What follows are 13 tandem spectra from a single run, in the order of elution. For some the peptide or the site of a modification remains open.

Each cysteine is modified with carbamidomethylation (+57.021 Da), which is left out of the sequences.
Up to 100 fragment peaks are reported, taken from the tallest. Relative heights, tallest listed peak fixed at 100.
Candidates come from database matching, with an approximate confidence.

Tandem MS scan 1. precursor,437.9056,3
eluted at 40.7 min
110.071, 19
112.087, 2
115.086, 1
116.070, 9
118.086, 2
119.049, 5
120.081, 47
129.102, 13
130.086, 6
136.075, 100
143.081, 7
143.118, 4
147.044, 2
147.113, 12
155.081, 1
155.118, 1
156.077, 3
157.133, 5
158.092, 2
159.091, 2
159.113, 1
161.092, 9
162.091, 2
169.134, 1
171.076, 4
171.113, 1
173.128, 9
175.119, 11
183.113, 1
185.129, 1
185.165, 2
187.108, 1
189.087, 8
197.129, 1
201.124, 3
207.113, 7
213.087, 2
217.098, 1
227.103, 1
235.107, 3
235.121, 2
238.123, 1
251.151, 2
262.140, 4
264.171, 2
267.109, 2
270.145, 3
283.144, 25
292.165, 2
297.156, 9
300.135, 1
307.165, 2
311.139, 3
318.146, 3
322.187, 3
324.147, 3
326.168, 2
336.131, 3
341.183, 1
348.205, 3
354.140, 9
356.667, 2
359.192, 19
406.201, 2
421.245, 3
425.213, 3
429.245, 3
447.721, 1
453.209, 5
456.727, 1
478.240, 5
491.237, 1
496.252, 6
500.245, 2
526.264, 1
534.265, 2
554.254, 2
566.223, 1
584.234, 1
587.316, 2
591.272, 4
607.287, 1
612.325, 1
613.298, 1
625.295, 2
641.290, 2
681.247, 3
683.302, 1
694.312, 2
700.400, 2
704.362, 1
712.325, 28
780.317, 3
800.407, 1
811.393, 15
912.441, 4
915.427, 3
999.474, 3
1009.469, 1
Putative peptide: AIIVDSTHTQAR
ID confidence: 90%
Chemical formula: C55H94N18O19 | Mass error: +0.5 ppm
Assignments: 175.119 y1 +R; 612.325 y5; 800.407 y7 +ST; 915.427 y8 +D; 185.129 b2 +AI; 700.400 b7; 158.092 y1-NH3; 157.133 a2; 110.071 H immonium; 112.087 R-NH3 immonium
Probable second peptide in the scan: YFSTVSEHPDK [z=3] - 147.113 y1; 262.140 y2; 311.139 b2; 359.192 y3; 496.252 y4; 625.295 y5; 712.325 y6; 811.393 y7; 912.441 y8; 999.474 y9

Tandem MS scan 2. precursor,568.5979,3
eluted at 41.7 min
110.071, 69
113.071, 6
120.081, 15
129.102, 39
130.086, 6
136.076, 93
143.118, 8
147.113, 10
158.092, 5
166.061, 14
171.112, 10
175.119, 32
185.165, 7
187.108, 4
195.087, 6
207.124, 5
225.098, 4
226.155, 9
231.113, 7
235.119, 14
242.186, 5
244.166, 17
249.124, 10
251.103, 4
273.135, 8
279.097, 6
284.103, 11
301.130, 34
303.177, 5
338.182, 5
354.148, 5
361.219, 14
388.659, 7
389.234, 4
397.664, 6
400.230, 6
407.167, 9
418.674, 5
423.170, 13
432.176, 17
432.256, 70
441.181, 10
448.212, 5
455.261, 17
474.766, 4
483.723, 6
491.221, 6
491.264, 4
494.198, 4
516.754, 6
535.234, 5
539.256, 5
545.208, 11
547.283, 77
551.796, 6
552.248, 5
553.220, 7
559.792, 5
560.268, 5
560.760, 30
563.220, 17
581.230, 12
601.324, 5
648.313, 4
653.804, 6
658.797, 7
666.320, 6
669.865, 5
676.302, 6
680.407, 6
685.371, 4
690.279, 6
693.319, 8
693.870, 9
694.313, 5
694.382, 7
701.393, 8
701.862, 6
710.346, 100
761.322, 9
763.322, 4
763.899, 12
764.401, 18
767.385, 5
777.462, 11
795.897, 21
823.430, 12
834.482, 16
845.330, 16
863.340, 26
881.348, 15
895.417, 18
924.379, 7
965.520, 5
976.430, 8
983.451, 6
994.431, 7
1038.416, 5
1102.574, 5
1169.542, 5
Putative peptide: YHPHGDSSIYDASVR
ID confidence: 99%
Chemical formula: C74H106N22O25 | Mass error: +1.1 ppm
Assignments: 175.119 y1 +R; 361.219 y3 +SV; 432.256 y4 +A; 547.283 y5 +D; 710.346 y6 +Y; 823.430 y7 +I; 1169.542 y11; 653.804 y12++ +H; 301.130 b2 +YH; 354.148 b6++; 397.664 b7++ +S; 881.348 b8 +S; 441.181 b8++; 994.431 b9 +I; 158.092 y1-NH3; 693.319 y6-NH3; 388.659 b7-H2O++; 863.340 b8-H2O; 432.176 b8-H2O++; 976.430 b9-H2O; 273.135 a2; 187.108 internal-SV; 195.087 internal-HG; 207.124 internal-HP-CO; 235.119 internal-HP; 251.103 internal-YD-CO; 279.097 internal-YD; 407.167 internal-PHGD; 494.198 internal-PHGDS; 581.230 internal-PHGDSS; 110.071 H immonium; 136.076 Y immonium
Probable second peptide in the scan: EFYNSHYAHSCMR [z=3] - 553.220 y4; 690.279 y5; 761.322 y6; 924.379 y7

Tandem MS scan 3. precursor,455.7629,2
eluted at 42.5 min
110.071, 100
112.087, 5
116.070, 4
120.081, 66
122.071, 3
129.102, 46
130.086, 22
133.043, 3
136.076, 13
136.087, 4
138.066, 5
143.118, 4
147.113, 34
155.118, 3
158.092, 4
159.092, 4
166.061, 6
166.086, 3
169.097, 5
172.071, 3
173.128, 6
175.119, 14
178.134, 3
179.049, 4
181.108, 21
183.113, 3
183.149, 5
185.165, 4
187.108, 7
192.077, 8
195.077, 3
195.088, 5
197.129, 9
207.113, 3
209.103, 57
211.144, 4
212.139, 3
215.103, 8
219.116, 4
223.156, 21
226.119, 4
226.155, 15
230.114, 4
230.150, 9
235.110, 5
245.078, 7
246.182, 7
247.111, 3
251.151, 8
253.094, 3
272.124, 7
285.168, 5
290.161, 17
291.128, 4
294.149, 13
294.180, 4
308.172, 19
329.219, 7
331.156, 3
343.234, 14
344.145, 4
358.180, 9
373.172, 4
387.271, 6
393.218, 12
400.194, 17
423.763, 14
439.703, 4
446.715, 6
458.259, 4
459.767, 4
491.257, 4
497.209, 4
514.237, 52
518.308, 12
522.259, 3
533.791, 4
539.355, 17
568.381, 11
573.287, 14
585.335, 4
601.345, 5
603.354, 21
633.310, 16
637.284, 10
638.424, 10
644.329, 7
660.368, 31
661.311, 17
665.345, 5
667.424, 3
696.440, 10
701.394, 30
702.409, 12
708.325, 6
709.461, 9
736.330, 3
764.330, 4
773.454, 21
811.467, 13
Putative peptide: HAVPIM(ox)VK
ID confidence: 99%
Chemical formula: C41H71N11O10S | Mass error: +0.7 ppm
Assignments: 147.113 y1 +K; 246.182 y2 +V; 393.218 y3 +M(ox); 603.354 y5 +PI; 773.454 y7 +AV; 209.103 b2 +HA; 308.172 b3 +V; 518.308 b5 +PI; 665.345 b6 +M(ox); 129.102 y1-H2O; 130.086 y1-NH3; 329.219 y3-CH4SO; 539.355 y5-CH4SO; 638.424 y6-CH4SO; 709.461 y7-CH4SO; 290.161 b3-H2O; 601.345 b6-CH4SO; 181.108 a2; 423.763 precursor-CH4SO++; 358.180 internal-PIM(ox); 110.071 H immonium

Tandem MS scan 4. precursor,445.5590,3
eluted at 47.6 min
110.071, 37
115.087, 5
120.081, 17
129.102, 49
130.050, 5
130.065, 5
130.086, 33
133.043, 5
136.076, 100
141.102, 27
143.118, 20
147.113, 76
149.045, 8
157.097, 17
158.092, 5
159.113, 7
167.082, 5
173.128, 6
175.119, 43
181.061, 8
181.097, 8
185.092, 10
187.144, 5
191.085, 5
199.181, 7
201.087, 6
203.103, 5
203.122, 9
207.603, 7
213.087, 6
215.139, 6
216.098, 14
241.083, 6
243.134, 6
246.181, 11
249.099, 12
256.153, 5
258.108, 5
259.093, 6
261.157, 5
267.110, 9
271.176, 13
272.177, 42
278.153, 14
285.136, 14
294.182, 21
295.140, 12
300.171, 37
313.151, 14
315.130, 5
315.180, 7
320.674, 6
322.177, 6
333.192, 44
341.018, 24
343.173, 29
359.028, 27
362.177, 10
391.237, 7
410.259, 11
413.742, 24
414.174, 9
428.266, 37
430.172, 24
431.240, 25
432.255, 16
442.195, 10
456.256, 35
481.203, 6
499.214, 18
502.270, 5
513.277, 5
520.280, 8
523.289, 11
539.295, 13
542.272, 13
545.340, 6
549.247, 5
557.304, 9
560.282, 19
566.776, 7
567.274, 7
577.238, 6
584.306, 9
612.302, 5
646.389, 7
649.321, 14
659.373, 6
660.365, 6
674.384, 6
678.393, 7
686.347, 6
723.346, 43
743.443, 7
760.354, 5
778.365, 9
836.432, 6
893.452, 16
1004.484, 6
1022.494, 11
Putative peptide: REGLTEEELMK
ID confidence: 99%
Chemical formula: C55H95N15O21S | Mass error: +0.3 ppm
Assignments: 147.113 y1 +K; 278.153 y2 +M; 391.237 y3 +L; 520.280 y4 +E; 649.321 y5 +E; 778.365 y6 +E; 343.173 b3 +REG; 456.256 b4 +L; 557.304 b5 +T; 686.347 b6 +E; 129.102 y1-H2O; 130.086 y1-NH3; 502.270 y4-H2O; 760.354 y6-H2O; 539.295 b5-H2O; 315.180 a3
Probable second peptide in the scan: M(ox)PTISGLR [z=2] - 175.119 y1; 432.255 y4; 545.340 y5; 646.389 y6; 743.443 y7

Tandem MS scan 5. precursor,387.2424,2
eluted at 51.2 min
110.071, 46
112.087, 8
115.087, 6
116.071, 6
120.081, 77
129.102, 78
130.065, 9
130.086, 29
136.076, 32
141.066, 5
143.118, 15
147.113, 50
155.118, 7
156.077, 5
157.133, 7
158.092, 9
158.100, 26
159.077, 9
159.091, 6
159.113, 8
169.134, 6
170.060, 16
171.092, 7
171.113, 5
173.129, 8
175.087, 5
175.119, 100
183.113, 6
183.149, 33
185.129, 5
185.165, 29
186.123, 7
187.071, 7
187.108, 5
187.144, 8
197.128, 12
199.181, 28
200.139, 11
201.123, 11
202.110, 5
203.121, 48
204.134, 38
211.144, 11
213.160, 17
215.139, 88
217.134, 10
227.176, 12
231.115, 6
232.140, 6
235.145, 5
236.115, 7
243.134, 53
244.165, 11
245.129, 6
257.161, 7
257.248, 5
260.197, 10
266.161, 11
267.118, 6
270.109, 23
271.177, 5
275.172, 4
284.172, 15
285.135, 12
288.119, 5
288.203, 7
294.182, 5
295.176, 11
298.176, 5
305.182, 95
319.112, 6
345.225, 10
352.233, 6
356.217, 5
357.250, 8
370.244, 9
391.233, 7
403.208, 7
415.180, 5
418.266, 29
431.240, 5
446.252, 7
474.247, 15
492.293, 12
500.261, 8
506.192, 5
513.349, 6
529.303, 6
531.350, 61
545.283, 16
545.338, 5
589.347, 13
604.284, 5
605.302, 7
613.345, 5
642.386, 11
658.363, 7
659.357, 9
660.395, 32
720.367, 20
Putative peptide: LELITGK
ID confidence: 80%
Alternative assignments: IELLTGK (prob. 10%); LEILTGK (prob. 10%)
These differ only by I and L, which have the same mass.
Assignments for the leading candidate: 147.113 y1 +K; 204.134 y2 +G; 305.182 y3 +T; 418.266 y4 +I; 531.350 y5 +L; 660.395 y6 +E; 243.134 b2 +LE; 356.217 b3 +L; 129.102 y1-H2O; 130.086 y1-NH3; 186.123 y2-H2O; 187.108 y2-NH3; 201.123 y4-NH3++; 642.386 y6-H2O; 215.139 a2

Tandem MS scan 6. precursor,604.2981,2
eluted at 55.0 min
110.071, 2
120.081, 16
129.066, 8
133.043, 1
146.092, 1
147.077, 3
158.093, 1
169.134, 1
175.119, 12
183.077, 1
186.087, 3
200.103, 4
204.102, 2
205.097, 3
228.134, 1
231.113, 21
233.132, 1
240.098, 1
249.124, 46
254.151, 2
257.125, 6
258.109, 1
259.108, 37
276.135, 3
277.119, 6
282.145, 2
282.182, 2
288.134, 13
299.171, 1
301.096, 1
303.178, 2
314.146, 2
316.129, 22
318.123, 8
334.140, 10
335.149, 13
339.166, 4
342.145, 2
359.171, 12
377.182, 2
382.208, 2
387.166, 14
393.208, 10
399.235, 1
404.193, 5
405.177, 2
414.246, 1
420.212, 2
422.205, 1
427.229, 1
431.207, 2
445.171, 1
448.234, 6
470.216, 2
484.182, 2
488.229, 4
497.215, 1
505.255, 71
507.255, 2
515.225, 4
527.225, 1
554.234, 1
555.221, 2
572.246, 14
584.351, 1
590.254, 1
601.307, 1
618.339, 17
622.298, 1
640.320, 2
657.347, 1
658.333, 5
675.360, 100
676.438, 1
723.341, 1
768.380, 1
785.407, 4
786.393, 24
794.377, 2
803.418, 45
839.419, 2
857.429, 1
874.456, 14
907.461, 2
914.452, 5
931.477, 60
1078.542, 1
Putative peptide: EFGAQGIGLCR
ID confidence: 99%
Chemical formula: C51H82N16O16S | Mass error: +0.1 ppm
Assignments: 175.119 y1 +R; 335.149 y2 +C; 448.234 y3 +L; 505.255 y4 +G; 618.339 y5 +I; 675.360 y6 +G; 803.418 y7 +Q; 874.456 y8 +A; 931.477 y9 +G; 1078.542 y10 +F; 277.119 b2 +EF; 334.140 b3 +G; 405.177 b4 +A; 590.254 b6 +QG; 158.093 y1-NH3; 318.123 y2-NH3; 431.207 y3-NH3; 488.229 y4-NH3; 601.307 y5-NH3; 658.333 y6-NH3; 786.393 y7-NH3; 857.429 y8-NH3; 914.452 y9-NH3; 259.108 b2-H2O; 316.129 b3-H2O; 387.166 b4-H2O; 515.225 b5-H2O; 572.246 b6-H2O; 249.124 a2; 377.182 a4; 129.066 internal-GA; 186.087 internal-QG; 200.103 internal-AQ; 205.097 internal-FG; 228.134 internal-GIG; 257.125 internal-GAQ; 276.135 internal-FGA; 299.171 internal-QGI; 314.146 internal-GAQG; 404.193 internal-FGAQ; 120.081 F immonium; 133.043 C(cam) immonium
Probable second peptide in the scan: VTVIATGFDQR [z=2] - 303.178 y2; 622.298 y5; 723.341 y6; 794.377 y7; 907.461 y8

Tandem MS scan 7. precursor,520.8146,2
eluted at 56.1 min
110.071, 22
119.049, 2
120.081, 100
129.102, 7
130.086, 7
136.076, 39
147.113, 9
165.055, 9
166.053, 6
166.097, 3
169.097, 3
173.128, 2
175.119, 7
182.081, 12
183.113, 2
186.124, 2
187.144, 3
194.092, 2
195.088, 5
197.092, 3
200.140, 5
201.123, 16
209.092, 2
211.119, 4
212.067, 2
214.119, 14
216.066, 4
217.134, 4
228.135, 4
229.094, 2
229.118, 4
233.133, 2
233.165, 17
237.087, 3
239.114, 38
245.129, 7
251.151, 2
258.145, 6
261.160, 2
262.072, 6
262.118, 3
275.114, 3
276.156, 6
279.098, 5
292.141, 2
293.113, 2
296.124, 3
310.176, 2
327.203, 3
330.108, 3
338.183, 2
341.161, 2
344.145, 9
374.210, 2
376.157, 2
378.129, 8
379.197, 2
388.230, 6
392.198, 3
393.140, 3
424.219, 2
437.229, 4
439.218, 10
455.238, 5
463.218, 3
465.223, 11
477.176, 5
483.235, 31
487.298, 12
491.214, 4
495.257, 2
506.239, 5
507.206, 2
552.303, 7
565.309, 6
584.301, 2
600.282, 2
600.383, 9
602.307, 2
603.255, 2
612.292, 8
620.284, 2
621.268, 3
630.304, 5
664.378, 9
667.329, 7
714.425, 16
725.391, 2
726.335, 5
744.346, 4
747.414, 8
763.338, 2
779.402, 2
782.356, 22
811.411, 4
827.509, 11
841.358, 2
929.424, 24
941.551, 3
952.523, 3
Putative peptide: VNLNIVVNR
ID confidence: 90%
Chemical formula: C45H81N15O13 | Mass error: +0.8 ppm
Assignments: 175.119 y1 +R; 388.230 y3 +VN; 487.298 y4 +V; 600.383 y5 +I; 714.425 y6 +N; 827.509 y7 +L; 941.551 y8 +N; 214.119 b2 +VN; 327.203 b3 +L; 197.092 b2-NH3; 310.176 b3-NH3; 424.219 b4-NH3; 186.124 a2

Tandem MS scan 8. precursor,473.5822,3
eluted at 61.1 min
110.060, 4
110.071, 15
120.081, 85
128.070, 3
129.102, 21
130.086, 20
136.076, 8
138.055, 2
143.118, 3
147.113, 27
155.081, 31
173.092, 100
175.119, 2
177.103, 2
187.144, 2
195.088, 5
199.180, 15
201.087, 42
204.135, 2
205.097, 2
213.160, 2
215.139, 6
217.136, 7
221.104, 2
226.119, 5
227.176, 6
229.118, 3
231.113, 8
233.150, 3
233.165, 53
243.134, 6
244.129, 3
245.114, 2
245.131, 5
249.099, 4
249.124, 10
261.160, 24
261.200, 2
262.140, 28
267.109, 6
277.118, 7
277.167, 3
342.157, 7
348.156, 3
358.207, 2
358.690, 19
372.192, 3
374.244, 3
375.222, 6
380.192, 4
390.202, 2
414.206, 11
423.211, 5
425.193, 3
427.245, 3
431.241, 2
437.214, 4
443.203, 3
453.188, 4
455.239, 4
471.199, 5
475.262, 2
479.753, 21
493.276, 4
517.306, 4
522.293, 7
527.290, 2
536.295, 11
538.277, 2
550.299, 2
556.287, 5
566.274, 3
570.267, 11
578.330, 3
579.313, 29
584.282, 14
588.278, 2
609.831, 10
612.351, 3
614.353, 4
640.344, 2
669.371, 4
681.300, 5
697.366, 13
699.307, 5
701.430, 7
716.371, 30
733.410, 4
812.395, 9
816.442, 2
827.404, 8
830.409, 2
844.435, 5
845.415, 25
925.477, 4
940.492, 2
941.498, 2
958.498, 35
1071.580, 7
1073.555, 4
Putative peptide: AEFLLEHGFIDK
ID confidence: 99%
Chemical formula: C67H99N15O19 | Mass error: +0.4 ppm
Assignments: 147.113 y1 +K; 262.140 y2 +D; 375.222 y3 +I; 522.293 y4 +F; 579.313 y5 +G; 716.371 y6 +H; 358.690 y6++; 845.415 y7 +E; 423.211 y7++; 958.498 y8 +L; 479.753 y8++; 1071.580 y9 +L; 536.295 y9++; 609.831 y10++ +F; 201.087 b2 +AE; 348.156 b3 +F; 129.102 y1-H2O; 130.086 y1-NH3; 244.129 y2-H2O; 245.114 y2-NH3; 827.404 y7-H2O; 414.206 y7-H2O++; 940.492 y8-H2O; 527.290 y9-H2O++; 173.092 a2; 177.103 internal-GF-CO; 195.088 internal-HG; 199.180 internal-LL-CO; 205.097 internal-GF; 215.139 internal-LE-CO; 227.176 internal-LL; 229.118 internal-ID; 233.165 internal-FL-CO; 243.134 internal-LE; 249.099 internal-EH-H2O; 249.124 internal-EF-CO; 261.160 internal-FL; 267.109 internal-EH; 277.118 internal-EF; 342.157 internal-HGF; 372.192 internal-EFL-H2O; 374.244 internal-FLL; 380.192 internal-LEH; 390.202 internal-EFL; 437.214 internal-LEHG; 455.239 internal-HGFI; 471.199 internal-EHGF; 493.276 internal-LLEH; 110.071 H immonium; 120.081 F immonium; 941.498 y8-H2O M+1

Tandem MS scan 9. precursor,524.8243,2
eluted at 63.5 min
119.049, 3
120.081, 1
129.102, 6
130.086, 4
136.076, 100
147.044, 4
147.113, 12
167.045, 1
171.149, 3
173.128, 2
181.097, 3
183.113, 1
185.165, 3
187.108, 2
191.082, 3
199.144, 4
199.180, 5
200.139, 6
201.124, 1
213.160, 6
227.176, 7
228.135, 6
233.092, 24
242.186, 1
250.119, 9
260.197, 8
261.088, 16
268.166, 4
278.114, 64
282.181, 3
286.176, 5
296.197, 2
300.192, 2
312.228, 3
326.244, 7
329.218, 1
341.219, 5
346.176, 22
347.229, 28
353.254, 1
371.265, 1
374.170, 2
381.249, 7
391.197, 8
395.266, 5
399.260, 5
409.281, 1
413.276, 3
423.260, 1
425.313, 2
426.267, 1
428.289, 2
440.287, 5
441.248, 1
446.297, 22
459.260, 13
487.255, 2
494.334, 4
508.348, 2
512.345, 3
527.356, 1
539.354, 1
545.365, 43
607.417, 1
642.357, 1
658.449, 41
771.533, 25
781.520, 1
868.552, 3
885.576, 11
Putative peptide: YNIIVVSLK
ID confidence: 99%
Chemical formula: C50H85N11O13 | Mass error: +1.2 ppm
Assignments: 147.113 y1 +K; 260.197 y2 +L; 347.229 y3 +S; 446.297 y4 +V; 545.365 y5 +V; 658.449 y6 +I; 771.533 y7 +I; 885.576 y8 +N; 278.114 b2 +YN; 391.197 b3 +I; 129.102 y1-H2O; 130.086 y1-NH3; 242.186 y2-H2O; 329.218 y3-H2O; 428.289 y4-H2O; 527.356 y5-H2O; 868.552 y8-NH3; 261.088 b2-NH3; 374.170 b3-NH3; 487.255 b4-NH3; 250.119 a2; 171.149 internal-VV-CO; 173.128 internal-SL-CO; 183.113 internal-SL-H2O; 185.165 internal-IV-CO; 187.108 internal-VS; 199.144 internal-VV; 199.180 internal-II-CO; 200.139 internal-NI-CO; 201.124 internal-SL; 213.160 internal-IV; 227.176 internal-II; 228.135 internal-NI; 268.166 internal-VVS-H2O; 282.181 internal-VSL-H2O; 286.176 internal-VVS; 300.192 internal-VSL; 312.228 internal-IVV; 326.244 internal-IIV; 341.219 internal-NII; 399.260 internal-IVVS; 425.313 internal-IIVV; 440.287 internal-NIIV; 136.076 Y immonium

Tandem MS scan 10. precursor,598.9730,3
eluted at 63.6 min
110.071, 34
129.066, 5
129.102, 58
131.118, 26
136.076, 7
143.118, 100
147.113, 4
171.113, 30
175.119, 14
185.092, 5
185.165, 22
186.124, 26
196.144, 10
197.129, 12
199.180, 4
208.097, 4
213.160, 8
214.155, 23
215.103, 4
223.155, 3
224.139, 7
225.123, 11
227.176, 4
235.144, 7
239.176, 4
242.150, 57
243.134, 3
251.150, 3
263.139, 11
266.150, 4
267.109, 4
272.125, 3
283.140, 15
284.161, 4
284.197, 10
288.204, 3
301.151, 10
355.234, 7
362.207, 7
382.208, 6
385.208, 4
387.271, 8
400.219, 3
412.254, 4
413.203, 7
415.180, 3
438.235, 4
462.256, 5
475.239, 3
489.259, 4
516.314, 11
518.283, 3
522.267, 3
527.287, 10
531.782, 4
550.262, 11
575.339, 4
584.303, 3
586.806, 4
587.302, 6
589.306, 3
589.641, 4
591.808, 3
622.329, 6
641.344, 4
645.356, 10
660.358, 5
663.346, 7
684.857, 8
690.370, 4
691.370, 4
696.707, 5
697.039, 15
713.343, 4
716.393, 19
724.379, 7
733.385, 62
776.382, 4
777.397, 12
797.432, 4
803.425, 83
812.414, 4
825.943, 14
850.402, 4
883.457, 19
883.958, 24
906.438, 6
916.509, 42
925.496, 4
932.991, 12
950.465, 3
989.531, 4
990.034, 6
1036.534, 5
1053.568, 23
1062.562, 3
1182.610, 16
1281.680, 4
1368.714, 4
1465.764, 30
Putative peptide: VYVIEGDIESDIDTVK
ID confidence: 90%
Chemical formula: C79H127N17O30 | Mass error: +2.1 ppm
Assignments: 147.113 y1 +K; 462.256 y4 +DTV; 575.339 y5 +I; 690.370 y6 +D; 777.397 y7 +S; 906.438 y8 +E; 263.139 b2 +VY; 362.207 b3 +V; 776.382 b7; 129.102 y1-H2O; 235.144 a2; 136.076 Y immonium
Probable second peptide in the scan: GLLQIVDGKPSVEHLSAEEVLR [z=4] - 171.113 b2; 175.119 y1; 284.197 b3; 288.204 y2; 387.271 y3; 412.254 b4; 516.314 y4; 645.356 y5; 716.393 y6; 803.425 y7; 916.509 y8; 1053.568 y9; 1182.610 y10; 1281.680 y11; 1368.714 y12; 1465.764 y13

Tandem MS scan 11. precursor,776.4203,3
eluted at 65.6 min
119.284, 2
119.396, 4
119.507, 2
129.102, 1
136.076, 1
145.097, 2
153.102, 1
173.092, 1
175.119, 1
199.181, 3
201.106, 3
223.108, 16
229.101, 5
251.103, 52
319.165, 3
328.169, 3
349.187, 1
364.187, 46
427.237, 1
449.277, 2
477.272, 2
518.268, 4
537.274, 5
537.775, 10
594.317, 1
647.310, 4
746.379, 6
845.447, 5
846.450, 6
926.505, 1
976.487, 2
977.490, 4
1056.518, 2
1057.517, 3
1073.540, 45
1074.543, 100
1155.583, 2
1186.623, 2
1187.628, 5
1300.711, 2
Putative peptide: TAGFVAGLLDVKPILHM(ox)NTEGK
ID confidence: 60%
Assignments: 1155.583 y10; 926.505 y17++; 173.092 b2 +TA; 129.102 y1-H2O; 145.097 a2
Probable second peptide in the scan: SYLIPMVVEQTNR [z=2] - 175.119 y1; 251.103 b2; 364.187 b3; 477.272 b4; 518.268 y4; 647.310 y5; 746.379 y6; 845.447 y7; 976.487 y8; 1073.540 y9; 1186.623 y10

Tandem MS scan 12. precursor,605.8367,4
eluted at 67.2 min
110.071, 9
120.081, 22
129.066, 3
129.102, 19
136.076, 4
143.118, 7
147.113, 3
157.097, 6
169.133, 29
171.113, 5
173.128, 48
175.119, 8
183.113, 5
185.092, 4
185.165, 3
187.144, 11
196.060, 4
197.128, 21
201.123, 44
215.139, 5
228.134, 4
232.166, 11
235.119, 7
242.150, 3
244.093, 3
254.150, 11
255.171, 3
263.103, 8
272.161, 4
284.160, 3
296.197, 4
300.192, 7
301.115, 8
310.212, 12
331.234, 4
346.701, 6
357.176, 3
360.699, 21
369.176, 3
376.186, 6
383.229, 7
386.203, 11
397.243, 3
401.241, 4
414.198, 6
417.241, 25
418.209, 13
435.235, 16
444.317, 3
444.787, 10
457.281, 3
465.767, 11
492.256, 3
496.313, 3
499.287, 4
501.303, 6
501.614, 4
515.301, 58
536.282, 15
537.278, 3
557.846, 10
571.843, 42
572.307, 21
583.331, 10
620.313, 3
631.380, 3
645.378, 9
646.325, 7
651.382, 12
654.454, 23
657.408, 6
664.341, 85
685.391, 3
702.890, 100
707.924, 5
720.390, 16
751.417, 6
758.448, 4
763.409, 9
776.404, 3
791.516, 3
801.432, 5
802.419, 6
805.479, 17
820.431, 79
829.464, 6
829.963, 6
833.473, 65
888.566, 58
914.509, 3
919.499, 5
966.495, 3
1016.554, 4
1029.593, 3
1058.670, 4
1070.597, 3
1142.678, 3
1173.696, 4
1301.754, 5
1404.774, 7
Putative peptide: RANQLHIPVIFDPVGVGATPYR
ID confidence: 99%
Chemical formula: C111H174N32O29 | Mass error: +2.2 ppm
Assignments: 175.119 y1 +R; 435.235 y3 +PY; 536.282 y4 +T; 664.341 y6 +GA; 763.409 y7 +V; 820.431 y8 +G; 919.499 y9 +V; 1016.554 y10 +P; 583.331 b5; 720.390 b6 +H; 360.699 b6++; 833.473 b7 +I; 417.241 b7++; 465.767 b8++ +P; 1029.593 b9 +V; 515.301 b9++; 1142.678 b10 +I; 571.843 b10++; 645.378 b11++ +F; 1404.774 b12 +D; 702.890 b12++; 751.417 b13++ +P; 829.464 b15++ +VG; 418.209 y3-NH3; 646.325 y6-H2O; 802.419 y8-H2O; 805.479 a7; 129.066 internal-GA; 129.102 internal-VG-CO; 157.097 internal-VG; 169.133 internal-PV-CO; 197.128 internal-PV; 228.134 internal-VGA; 242.150 internal-QL; 254.150 internal-PVG; 263.103 internal-FD; 310.212 internal-IPV; 369.176 internal-DPVG; 376.186 internal-IFD; 457.281 internal-PVIF; 572.307 internal-PVIFD; 110.071 H immonium; 120.081 F immonium; 136.076 Y immonium; 829.963 b15++ M+1

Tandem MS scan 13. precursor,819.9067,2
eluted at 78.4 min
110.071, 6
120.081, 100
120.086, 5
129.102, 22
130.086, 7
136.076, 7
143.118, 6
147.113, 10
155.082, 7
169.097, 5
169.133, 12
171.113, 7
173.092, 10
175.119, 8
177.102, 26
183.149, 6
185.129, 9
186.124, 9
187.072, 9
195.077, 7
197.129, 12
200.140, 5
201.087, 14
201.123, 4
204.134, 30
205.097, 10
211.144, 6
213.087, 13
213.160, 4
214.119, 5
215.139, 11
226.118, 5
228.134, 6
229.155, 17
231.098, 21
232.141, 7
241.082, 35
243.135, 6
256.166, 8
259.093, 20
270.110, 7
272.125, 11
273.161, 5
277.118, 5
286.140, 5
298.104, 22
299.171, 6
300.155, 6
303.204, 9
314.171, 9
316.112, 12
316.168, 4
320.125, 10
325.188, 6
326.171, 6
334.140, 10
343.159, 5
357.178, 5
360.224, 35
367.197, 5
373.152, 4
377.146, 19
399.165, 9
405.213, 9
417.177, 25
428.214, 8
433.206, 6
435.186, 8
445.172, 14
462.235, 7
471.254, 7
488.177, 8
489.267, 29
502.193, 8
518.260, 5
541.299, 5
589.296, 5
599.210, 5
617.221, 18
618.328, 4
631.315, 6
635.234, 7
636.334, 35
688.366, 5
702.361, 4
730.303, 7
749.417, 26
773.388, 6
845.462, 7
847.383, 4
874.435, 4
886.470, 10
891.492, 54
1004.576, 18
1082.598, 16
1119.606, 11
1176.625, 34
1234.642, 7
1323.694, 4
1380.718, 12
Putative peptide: EEGFGDIAALFEGVGK
ID confidence: 99%
Chemical formula: C74H111N17O25 | Mass error: +3.1 ppm
Assignments: 147.113 y1 +K; 204.134 y2 +G; 303.204 y3 +V; 360.224 y4 +G; 489.267 y5 +E; 636.334 y6 +F; 749.417 y7 +L; 891.492 y9 +AA; 1004.576 y10 +I; 1119.606 y11 +D; 1176.625 y12 +G; 1323.694 y13 +F; 1380.718 y14 +G; 259.093 b2 +EE; 316.112 b3 +G; 635.234 b6 +FGD; 129.102 y1-H2O; 130.086 y1-NH3; 186.124 y2-H2O; 471.254 y5-H2O; 618.328 y6-H2O; 241.082 b2-H2O; 298.104 b3-H2O; 445.172 b4-H2O; 502.193 b5-H2O; 617.221 b6-H2O; 730.303 b7-H2O; 231.098 a2; 177.102 internal-GF-CO; 185.129 internal-IA; 187.072 internal-EG; 205.097 internal-GF; 214.119 internal-GVG; 256.166 internal-IAA; 277.118 internal-FE; 286.140 internal-GDI; 300.155 internal-DIA; 320.125 internal-FGD; 334.140 internal-EGF; 343.159 internal-EGVG; 357.178 internal-GDIA; 377.146 internal-GFGD; 433.206 internal-FGDI; 120.081 F immonium

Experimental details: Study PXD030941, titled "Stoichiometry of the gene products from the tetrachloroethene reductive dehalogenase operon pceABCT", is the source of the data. The biological source of the sample is Dehalobacter restrictus. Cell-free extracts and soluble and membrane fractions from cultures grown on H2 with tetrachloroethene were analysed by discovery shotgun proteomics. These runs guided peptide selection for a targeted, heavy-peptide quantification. Digestion protease: trypsin. The spectra come from Orbitrap Exploris 480, and fragmentation was by HCD.